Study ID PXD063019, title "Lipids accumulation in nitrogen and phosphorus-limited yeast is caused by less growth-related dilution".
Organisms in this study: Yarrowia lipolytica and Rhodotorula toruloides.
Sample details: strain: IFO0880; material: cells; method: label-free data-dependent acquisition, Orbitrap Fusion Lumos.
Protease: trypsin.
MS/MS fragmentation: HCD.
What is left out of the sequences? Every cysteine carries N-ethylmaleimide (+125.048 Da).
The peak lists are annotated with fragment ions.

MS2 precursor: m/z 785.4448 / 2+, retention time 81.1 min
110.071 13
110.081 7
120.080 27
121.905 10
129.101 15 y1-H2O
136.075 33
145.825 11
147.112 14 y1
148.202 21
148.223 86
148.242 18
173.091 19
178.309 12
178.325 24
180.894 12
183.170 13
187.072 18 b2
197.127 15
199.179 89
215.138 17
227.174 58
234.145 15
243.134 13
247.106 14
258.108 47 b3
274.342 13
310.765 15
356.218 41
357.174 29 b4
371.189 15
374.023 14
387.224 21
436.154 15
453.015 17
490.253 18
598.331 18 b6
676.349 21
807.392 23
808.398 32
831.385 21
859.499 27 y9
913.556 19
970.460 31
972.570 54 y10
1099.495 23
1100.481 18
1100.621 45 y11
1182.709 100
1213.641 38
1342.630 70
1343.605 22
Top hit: GEAVIQLETAVGAAIK
Conf.: high
PTMs: none; Calculated mass: 1568.8774 Da; Share of listed intensity explained: 19%; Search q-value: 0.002; Measured neutral mass: 1568.875 Da